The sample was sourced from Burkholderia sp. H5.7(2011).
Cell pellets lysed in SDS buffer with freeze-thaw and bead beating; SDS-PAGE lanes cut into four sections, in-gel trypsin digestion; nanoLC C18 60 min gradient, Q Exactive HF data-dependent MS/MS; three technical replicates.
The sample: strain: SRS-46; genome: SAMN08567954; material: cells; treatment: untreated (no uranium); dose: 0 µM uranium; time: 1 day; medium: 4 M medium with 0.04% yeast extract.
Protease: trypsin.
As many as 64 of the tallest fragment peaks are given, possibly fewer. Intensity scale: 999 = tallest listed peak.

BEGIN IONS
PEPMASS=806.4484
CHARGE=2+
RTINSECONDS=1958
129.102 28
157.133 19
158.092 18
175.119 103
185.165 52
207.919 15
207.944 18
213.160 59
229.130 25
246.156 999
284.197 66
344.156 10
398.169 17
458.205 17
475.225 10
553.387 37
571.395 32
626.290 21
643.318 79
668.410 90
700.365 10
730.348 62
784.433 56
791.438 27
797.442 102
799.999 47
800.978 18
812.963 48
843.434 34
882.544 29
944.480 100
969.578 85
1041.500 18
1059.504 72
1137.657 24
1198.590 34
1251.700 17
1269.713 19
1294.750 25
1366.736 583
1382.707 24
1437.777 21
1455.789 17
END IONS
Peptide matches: not identified
Precursor neutral mass: 1610.882 Da